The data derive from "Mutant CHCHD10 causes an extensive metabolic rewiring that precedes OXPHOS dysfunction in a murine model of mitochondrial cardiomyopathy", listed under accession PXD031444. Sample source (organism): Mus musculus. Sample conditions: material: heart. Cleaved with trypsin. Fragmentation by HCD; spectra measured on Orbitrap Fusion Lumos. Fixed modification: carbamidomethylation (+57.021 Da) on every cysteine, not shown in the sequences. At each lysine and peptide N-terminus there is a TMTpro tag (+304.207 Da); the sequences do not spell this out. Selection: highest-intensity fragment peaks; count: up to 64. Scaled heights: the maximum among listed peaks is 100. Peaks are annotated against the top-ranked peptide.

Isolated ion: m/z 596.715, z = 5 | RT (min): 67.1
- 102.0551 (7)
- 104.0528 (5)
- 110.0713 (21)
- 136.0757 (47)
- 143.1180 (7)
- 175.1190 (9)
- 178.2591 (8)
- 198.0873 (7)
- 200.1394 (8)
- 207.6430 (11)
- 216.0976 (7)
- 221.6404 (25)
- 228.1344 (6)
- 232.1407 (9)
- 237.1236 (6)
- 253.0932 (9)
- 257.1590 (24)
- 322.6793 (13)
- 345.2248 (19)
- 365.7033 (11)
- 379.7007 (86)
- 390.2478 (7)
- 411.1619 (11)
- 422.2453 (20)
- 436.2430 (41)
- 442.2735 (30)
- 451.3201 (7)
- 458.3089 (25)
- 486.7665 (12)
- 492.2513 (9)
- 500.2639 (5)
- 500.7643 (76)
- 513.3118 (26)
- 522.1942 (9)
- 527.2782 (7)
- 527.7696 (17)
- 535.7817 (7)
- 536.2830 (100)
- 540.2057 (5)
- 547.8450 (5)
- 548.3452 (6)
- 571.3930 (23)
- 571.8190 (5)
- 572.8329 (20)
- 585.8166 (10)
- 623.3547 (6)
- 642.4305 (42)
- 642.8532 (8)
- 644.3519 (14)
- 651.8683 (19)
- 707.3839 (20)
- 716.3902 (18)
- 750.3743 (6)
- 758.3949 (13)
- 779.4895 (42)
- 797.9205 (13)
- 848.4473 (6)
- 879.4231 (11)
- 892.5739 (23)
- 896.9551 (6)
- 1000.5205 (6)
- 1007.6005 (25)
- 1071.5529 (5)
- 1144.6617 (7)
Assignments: y1 = 175.1190, y2 = 232.1407, y3 = 345.2248, y4 = 458.3089, y5 = 571.3930, y6 = 642.4305, y7 = 779.4895, y7²⁺ = 390.2478, y8 = 892.5739, y9 = 1007.6005, y10 = 1144.6617, y10²⁺ = 572.8329, y11²⁺ = 623.3547, y12²⁺ = 651.8683, y13²⁺ = 716.3902, y14²⁺ = 797.9205, y15²⁺ = 848.4473, b1 = 442.2735, b1²⁺ = 221.6404, b2 = 513.3118, b2²⁺ = 257.1590, b3 = 644.3519, b3²⁺ = 322.6793, b4 = 758.3949, b4²⁺ = 379.7007, b5²⁺ = 436.2430, b6 = 1000.5205, b6²⁺ = 500.7643, b7 = 1071.5529, b7²⁺ = 536.2830, b8²⁺ = 585.8166, y13-H2O²⁺ = 707.3839, y16-NH3²⁺ = 896.9551, b6-NH3²⁺ = 492.2513, b7-H2O²⁺ = 527.2782, b7-NH3²⁺ = 527.7696, internal-NT-H2O = 198.0873, internal-NL-CO = 200.1394, internal-NT = 216.0976, internal-NL = 228.1344, internal-HD = 253.0932, internal-GTHD = 411.1619, E immonium = 102.0551, M immonium = 104.0528, H immonium = 110.0713, Y immonium = 136.0757
Likeliest peptide: HAMNLEAVNTYEGTHDIHALILGR, very strong, 99%
Molecular formula: C124[13C]7H208N36[15N]2O39S; Calculated monoisotopic mass: 2978.5357 Da; Explained intensity: 87%; Bonds covered: 23 of 23; Source protein: Glutaryl-CoA dehydrogenase, mitochondrial (Gcdh, Q60759); Protein positions: 403-426; Species: Mus musculus